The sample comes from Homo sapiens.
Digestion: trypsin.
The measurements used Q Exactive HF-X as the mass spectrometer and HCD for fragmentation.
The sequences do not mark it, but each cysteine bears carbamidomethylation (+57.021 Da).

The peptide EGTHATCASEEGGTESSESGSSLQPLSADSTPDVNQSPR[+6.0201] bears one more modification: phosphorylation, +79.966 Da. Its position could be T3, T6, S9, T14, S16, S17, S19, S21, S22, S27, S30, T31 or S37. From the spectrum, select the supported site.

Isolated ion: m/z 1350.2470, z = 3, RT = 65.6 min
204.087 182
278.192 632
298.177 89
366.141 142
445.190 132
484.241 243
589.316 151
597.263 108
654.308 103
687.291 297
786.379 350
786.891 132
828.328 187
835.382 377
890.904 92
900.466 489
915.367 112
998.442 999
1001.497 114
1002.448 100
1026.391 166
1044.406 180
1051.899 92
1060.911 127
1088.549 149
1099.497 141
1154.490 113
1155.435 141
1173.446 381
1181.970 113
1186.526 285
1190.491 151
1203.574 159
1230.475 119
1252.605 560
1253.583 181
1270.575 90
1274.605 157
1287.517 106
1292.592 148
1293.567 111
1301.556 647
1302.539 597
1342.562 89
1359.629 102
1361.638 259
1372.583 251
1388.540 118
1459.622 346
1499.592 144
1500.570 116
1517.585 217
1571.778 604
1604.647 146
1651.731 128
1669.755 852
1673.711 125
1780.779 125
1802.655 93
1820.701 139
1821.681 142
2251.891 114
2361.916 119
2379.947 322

S37 accounts for y3 at 445.190, y5 at 687.291 and y8 at 998.442, which T31 cannot do. The signal assigned to y5 at 687.291, y8 at 998.442 and y9 at 1099.497 is compatible with S37 and not with S30. The ions y5 at 687.291, y8 at 998.442 and y11 at 1301.556 fit S37 and not S27. Position of the modification: S37. Written out: EGTHATCASEEGGTESSESGSSLQPLSADSTPDVNQS[+79.9663]PR[+6.0201].

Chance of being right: 90%
Labelled peaks: y2 278.192; y3 445.190; y5 687.291; y8 998.442; y9 1099.497; y10 1186.526; y11 1301.556; y12 1372.583; y13 1459.622; y15 1669.755; y15(2+) 835.382; b6 597.263; b8 828.328; b9 915.367; b10 1044.406; b11 1173.446; b12 1230.475; b14 1388.540; b15 1517.585; b18 1820.701; b21(2+) 1026.391; b23 2251.891; b24 2379.947; b24(2+) 1190.491; y5-98 589.316; y8-98 900.466; y10-98 1088.549; y11-98 1203.574; y12-98 1274.605; y13-98 1361.638; y15-98 1571.778; y15-18 1651.731; y16-17 1780.779; y16-17(2+) 890.904; b4-18(2+) 204.087; b11-18 1155.435; b15-18 1499.592; b18-18 1802.655; b22-18(2+) 1060.911; b24-18 2361.916; b24-17(2+) 1181.970; int PLS 298.177; int PLSAD 484.241